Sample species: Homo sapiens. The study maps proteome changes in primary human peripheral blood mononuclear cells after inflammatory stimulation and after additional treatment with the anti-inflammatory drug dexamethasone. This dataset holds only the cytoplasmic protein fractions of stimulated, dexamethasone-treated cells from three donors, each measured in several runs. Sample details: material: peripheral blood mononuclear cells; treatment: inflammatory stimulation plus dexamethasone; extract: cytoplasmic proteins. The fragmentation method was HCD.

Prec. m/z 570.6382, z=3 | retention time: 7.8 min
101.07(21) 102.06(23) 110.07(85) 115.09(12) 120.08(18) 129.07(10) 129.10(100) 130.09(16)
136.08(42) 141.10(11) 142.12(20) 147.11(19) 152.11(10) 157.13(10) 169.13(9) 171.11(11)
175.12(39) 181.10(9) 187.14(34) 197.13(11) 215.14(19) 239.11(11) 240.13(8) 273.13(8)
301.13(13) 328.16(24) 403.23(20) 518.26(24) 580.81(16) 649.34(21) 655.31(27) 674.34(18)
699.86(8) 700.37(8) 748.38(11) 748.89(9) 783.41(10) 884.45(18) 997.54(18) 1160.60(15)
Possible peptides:
1. LTPTHYLTKHDVER | firm
Bond coverage: 11 of 13; Precursor neutral mass: 1708.893 Da
Annotated peaks: 102.06 is imm E | 110.07 is imm H | 136.08 is imm Y | 175.12 is y1 | 187.14 is a2 | 197.13 is b2-H2O | 215.14 is b2 | 239.11 is TH internal | 273.13 is HY-CO internal | 301.13 is HY internal | 328.16 is y5²⁺ | 403.23 is y3 | 518.26 is y4 | 580.81 is y9²⁺ | 649.34 is y10²⁺ | 655.31 is y5 | 699.86 is y11²⁺ | 700.37 is y11²⁺ M+1 | 748.38 is y12²⁺ | 783.41 is y6 | 884.45 is y7 | 997.54 is y8 | 1160.60 is y9